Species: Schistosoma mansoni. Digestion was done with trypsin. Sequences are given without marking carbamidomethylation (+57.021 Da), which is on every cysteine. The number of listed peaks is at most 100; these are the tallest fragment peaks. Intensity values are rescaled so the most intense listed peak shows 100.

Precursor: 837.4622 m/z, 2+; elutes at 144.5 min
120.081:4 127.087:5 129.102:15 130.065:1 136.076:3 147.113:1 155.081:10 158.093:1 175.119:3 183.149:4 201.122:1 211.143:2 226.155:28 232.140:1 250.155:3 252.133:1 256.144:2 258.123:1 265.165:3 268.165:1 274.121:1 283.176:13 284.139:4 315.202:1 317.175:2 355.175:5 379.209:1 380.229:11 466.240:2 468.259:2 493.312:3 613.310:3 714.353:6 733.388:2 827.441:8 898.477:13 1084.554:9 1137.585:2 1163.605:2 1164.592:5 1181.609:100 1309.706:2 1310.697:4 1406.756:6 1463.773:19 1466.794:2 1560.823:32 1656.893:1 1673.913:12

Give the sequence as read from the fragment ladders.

A neutral mass of 1672.910 Da follows from the precursor at m/z 837.4622 with charge 2+.

y ladder as read from the C-terminus, with water plus a proton (19.018) as the base:
y1 175.119: +156.101 = R
y2 232.140: +57.021 = G
y3 379.209: +147.069 = F
y4 466.240: +87.031 = S
y5 613.310: +147.070 = F
y6 714.353: +101.043 = T
y7 827.441: +113.088 = L/I
y8 898.477: +71.036 = A
y9 1084.554: +186.077 = W
y10 1181.609: +97.055 = P
y11 1309.706: +128.097 = K
y12 1406.756: +97.050 = P
y13 1463.773: +57.017 = G
y14 1560.823: +97.050 = P
The gap from the last y ion to the whole peptide (MH+) is 113.09, which corresponds to L/I

With a proton (1.007) as the starting point, the b ladder from the N-terminus reads:
b2 211.143: +210.136 = a mass that would fit L/I + P
b3 268.165: +57.022 = G
b5 493.312: +225.147 = a mass that would fit K + P

With a calculated mass of 1672.909 Da, IPGPKPWALTFSFGR is the matched peptide. Caveat: nothing in these steps tells L from I.

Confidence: 0.99
Peak assignments: [(175.12, "y(1)"), (232.14, "y(2)"), (379.21, "y(3)"), (466.24, "y(4)"), (613.31, "y(5)"), (714.35, "y(6)"), (827.44, "y(7)"), (898.48, "y(8)"), (1084.55, "y(9)"), (1181.61, "y(10)"), (1309.71, "y(11)"), (1406.76, "y(12)"), (1463.77, "y(13)"), (1560.82, "y(14)"), (211.14, "b(2)"), (268.17, "b(3)"), (493.31, "b(5)"), (158.09, "y(1)-NH3"), (1163.61, "y(10)-H2O"), (1164.59, "y(10)-NH3"), (250.16, "b(3)-H2O"), (183.15, "a(2)"), (1673.91, "precursor"), (127.09, "internal-PG-CO"), (155.08, "internal-PG"), (226.16, "internal-PK"), (252.13, "internal-PGP"), (256.14, "internal-PW-CO"), (258.12, "internal-WA"), (283.18, "internal-GPK"), (284.14, "internal-PW"), (355.18, "internal-PWA"), (380.23, "internal-PGPK"), (468.26, "internal-PWAL"), (120.08, "imm. F")]